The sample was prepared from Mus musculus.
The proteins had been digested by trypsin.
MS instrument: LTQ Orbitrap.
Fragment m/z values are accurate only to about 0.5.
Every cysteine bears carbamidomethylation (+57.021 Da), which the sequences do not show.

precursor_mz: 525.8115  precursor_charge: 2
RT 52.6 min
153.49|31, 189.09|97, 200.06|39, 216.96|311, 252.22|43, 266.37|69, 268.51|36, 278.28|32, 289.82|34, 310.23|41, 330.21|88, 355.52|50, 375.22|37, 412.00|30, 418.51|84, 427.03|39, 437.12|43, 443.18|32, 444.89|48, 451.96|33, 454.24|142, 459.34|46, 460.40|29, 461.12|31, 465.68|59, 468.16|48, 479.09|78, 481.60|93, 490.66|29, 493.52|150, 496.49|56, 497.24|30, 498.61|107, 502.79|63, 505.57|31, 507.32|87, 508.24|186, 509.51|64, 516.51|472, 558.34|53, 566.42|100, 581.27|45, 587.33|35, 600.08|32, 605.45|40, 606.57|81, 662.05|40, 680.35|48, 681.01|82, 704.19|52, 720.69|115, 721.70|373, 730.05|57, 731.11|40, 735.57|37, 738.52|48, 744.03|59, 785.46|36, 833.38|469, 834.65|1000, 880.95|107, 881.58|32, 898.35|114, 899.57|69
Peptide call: SEIDLNLIK[Label:13C(6)]
Estimated probability: 99%
Cleavages seen: 6 of 8; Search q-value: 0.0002
Ions assigned: 834.65 -> y7+, 516.51 -> precursor-H2O++, 721.70 -> y6+, 216.96 -> b2+, 493.52 -> y4+, 898.35 -> b8+, 189.09 -> a2+, 330.21 -> b3+, 606.57 -> y5+, 266.37 -> y2+, 558.34 -> b5+, 785.46 -> b7+, 881.58 -> b8-NH3+